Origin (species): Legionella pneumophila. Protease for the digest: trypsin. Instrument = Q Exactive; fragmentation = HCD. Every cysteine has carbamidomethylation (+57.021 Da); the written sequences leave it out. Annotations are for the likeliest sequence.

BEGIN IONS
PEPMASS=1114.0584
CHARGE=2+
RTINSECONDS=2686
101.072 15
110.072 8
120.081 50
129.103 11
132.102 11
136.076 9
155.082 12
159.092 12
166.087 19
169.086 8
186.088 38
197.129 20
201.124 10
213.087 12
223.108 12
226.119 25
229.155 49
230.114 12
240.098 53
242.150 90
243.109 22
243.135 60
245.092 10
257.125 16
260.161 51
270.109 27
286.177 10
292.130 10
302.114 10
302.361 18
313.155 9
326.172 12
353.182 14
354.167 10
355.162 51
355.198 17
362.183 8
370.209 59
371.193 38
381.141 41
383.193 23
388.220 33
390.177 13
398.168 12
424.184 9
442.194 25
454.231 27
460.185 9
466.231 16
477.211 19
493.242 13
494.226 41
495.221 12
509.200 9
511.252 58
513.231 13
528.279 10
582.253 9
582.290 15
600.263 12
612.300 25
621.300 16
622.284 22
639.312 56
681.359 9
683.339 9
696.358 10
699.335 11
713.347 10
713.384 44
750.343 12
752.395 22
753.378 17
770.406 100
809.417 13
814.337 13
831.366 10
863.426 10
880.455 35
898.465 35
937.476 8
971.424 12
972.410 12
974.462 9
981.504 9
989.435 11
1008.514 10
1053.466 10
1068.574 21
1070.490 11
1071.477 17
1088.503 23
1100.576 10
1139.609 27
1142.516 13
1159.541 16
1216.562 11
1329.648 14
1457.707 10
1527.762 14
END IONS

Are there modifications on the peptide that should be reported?
No modification to report.

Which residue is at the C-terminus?
Leucine or isoleucine (L/I).

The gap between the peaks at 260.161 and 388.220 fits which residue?
The gap is 128.059, which matches glutamine (Q), residue mass 128.059.

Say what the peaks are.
{"132.102": "y(1) +L", "260.161": "y(2) +Q", "388.220": "y(3) +Q", "713.384": "y(6) +PDL", "770.406": "y(7) +G", "898.465": "y(8) +Q", "1068.574": "y(10) +GL", "1139.609": "y(11) +A", "186.088": "b(2) +NA", "243.109": "b(3) +G", "390.177": "b(4) +F", "477.211": "b(5) +S", "831.366": "b(8) +PQE", "989.435": "b(10) +SA", "1088.503": "b(11) +V", "1159.541": "b(12) +A", "1216.562": "b(13) +G", "1329.648": "b(14) +L", "1457.707": "b(15) +Q", "242.150": "y(2)-H2O", "243.135": "y(2)-NH3", "370.209": "y(3)-H2O", "371.193": "y(3)-NH3", "696.358": "y(6)-NH3", "752.395": "y(7)-H2O", "753.378": "y(7)-NH3", "880.455": "y(8)-H2O", "460.185": "b(5)-NH3", "814.337": "b(8)-NH3", "971.424": "b(10)-H2O", "972.410": "b(10)-NH3", "1070.490": "b(11)-H2O", "1071.477": "b(11)-NH3", "1142.516": "b(12)-NH3", "362.183": "a(4)", "270.109": "internal GPD", "292.130": "internal GFS", "326.172": "internal PDL", "355.162": "internal PQE", "383.193": "internal GPDL", "398.168": "internal QGPD", "442.194": "internal SPQE", "454.231": "internal PDLQ", "513.231": "internal PQESA", "582.290": "internal PDLQQ", "612.300": "internal PQESAV", "101.072": "immonium Q", "120.081": "immonium F"}

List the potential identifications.
NAGFSPQESAVAGLQGPDLQQL [confident, 99%]

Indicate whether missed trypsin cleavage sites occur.
The peptide contains none.

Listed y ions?
y1, y2, y3, y6, y7, y8, y10 and y11.